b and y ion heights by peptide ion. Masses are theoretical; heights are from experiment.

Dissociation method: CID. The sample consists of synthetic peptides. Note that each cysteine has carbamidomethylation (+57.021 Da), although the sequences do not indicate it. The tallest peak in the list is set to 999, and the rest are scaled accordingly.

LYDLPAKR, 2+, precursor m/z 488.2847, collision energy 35
BEGIN PEAKS
• [175.119, 90] "y1"
• [236.156, 40] "y4(2+)"
• [277.155, 160] "b2"
• [292.698, 120] "y5(2+)"
• [303.214, 20] "y2"
• [350.211, 170] "y6(2+)"
• [374.251, 40] "y3"
• [392.182, 599] "b3"
• [431.743, 310] "y7(2+)"
• [471.304, 999] "y4"
• [505.266, 30] "b4"
• [584.388, 340] "y5"
• [699.415, 859] "y6"
• [801.451, 10] "b7"
• [862.478, 50] "y7"
END PEAKS

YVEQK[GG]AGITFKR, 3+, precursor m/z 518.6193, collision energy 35
BEGIN PEAKS
• [175.119, 20] "y1"
• [263.139, 130] "b2"
• [276.169, 20] "y4(2+)"
• [332.711, 20] "y5(2+)"
• [361.221, 50] "y6(2+)"
• [392.182, 30] "b3"
• [396.740, 40] "y7(2+)"
• [417.211, 10] "b6(2+)"
• [450.282, 50] "y3"
• [502.264, 30] "b8(2+)"
• [551.330, 90] "y4"
• [552.788, 40] "b9(2+)"
• [581.838, 80] "y9(2+)"
• [646.359, 999] "y10(2+)"
• [664.414, 30] "y5"
• [695.894, 190] "y11(2+)"
• [721.436, 90] "y6"
• [762.378, 20] "b5"
• [792.473, 20] "y7"
• [890.437, 10] "b7"
END PEAKS

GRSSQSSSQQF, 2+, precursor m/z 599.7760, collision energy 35
BEGIN PEAKS
• [214.130, 30] "b2"
• [294.145, 230] "y2"
• [301.162, 20] "b3"
• [388.194, 40] "b4"
• [389.178, 20] "b8(2+)"
• [422.203, 70] "y3"
• [453.207, 110] "b9(2+)"
• [509.235, 170] "y4"
• [516.253, 300] "b5"
• [517.237, 999] "b10(2+)"
• [603.284, 10] "b6"
• [683.299, 160] "y6"
• [690.317, 280] "b7"
• [777.349, 170] "b8"
• [811.358, 20] "y7"
• [905.407, 579] "b9"
• [985.422, 50] "y9"
• [1033.466, 20] "b10"
END PEAKS

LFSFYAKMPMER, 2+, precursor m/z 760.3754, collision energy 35
BEGIN PEAKS
• [261.160, 31] "b2"
• [304.162, 21] "y2"
• [348.192, 93] "b3"
• [429.231, 72] "b7(2+)"
• [431.717, 31] "y7(2+)"
• [435.202, 31] "y3"
• [494.752, 31] "b8(2+)"
• [495.260, 41] "b4"
• [513.249, 72] "y8(2+)"
• [532.255, 639] "y4"
• [543.278, 31] "b9(2+)"
• [586.783, 196] "y9(2+)"
• [608.798, 10] "b10(2+)"
• [630.299, 741] "y10(2+)"
• [658.324, 62] "b5"
• [663.295, 752] "y5"
• [673.320, 103] "b11(2+)"
• [703.833, 999] "y11(2+)"
• [729.361, 288] "b6"
• [791.390, 536] "y6"
• [857.456, 72] "b7"
• [862.427, 598] "y7"
• [988.496, 288] "b8"
• [1025.491, 474] "y8"
• [1085.549, 31] "b9"
• [1172.559, 103] "y9"
• [1216.589, 31] "b10"
• [1259.591, 175] "y10"
• [1345.632, 62] "b11"
END PEAKS